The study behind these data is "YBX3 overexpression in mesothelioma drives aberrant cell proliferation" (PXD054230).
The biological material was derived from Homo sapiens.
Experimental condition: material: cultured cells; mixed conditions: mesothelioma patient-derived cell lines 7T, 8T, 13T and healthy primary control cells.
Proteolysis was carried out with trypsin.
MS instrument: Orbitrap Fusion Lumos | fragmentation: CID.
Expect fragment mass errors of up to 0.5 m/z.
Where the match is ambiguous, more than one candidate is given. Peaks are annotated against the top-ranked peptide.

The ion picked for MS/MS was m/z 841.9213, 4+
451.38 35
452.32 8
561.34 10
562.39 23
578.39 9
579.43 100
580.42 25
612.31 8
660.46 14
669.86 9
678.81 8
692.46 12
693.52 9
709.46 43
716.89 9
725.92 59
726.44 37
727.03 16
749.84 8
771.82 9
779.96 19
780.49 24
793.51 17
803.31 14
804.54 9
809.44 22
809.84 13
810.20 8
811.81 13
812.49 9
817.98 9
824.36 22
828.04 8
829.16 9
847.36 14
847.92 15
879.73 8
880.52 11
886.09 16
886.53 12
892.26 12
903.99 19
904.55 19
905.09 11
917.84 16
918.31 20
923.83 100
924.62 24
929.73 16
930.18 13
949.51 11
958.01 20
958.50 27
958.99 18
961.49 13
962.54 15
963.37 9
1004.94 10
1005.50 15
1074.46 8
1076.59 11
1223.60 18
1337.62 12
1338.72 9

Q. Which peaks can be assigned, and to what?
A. y2 579.43 | b10++ 725.92 | y1 451.38 | y2 isotope 580.42 | y2-NH3 562.39 | y15++ 958.01 | y11++ 779.96 | b14++ 903.99 | b8 1223.60 | y4 793.51 | y14++ 929.73 | b3 660.46 | b13++ 847.36 | b6 or b15++ 961.49 | y3 692.46 | b9 1337.62 | b7 1076.59 | b16++ 1004.94 | y2-H2O 561.34 | y7++ 578.39 | b9 isotope 1338.72 | y1 isotope 452.32 | b8++ 612.31 | y9++ 678.81

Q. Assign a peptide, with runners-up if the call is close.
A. (+304.21)-LLEDGEDFNLGDALDSSNSM(+15.99)QTIQK(+304.21), probability 99%

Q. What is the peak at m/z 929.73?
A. The peak at m/z 929.73 comes from y14++, that is, the last 14 residues (DALDSSNSMQTIQK), charge 2+.

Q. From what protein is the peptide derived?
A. Keratin, type I cytoskeletal 18 (KRT18, P05783), residues 383 to 407.

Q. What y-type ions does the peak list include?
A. y1, y2, y3, y4, y7, y9, y11, y14 and y15.